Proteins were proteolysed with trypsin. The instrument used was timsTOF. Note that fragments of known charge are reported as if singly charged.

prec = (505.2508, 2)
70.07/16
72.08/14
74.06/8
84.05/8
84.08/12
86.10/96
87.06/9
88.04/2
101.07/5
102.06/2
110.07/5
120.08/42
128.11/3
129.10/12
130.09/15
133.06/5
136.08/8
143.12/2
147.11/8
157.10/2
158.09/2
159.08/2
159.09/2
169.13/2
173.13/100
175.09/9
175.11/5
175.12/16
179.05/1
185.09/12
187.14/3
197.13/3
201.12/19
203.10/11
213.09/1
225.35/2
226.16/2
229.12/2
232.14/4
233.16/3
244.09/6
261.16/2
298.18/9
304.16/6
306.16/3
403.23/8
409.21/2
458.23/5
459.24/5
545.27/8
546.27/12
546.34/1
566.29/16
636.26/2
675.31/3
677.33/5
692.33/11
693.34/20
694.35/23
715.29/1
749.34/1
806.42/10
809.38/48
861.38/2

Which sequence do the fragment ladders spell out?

The precursor ion (m/z 505.2508, charge 2+) has a neutral mass of 1008.487 Da.

y series, read from the C-terminus, starting from water plus a proton (19.018):
y1 175.12: +156.10 = R
y2 304.16: +129.04 = E
y3 403.23: +99.07 = V
y4 566.29: +163.06 = Y
y5 694.35: +128.06 = Q
y6 809.38: +115.03 = D
Gap from the last y ion to MH+: 200.11 = a gap that could be L/I + S, or T + V

What the steps support is <gap 200.11>DQYVER; they leave the rest open.

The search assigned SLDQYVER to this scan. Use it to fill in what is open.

200.11: SL, 200.116 by calculation
The whole peptide comes to 1008.488 Da, against 1008.487 measured.

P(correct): 99%
Annotated peaks:
173.13: a2
86.10: Imm-L/I
809.38: y6
694.35: y5
201.12: b2
566.29: y4
175.12: y1
72.08: Imm-V
403.23: y3
84.05: Imm-E-H2O
136.08: Imm-Y
244.09: internal-DQ
304.16: y2
101.07: Imm-Q
677.33: y5-NH3
102.06: Imm-E
229.12: internal-LD
88.04: Imm-D
158.09: y1-NH3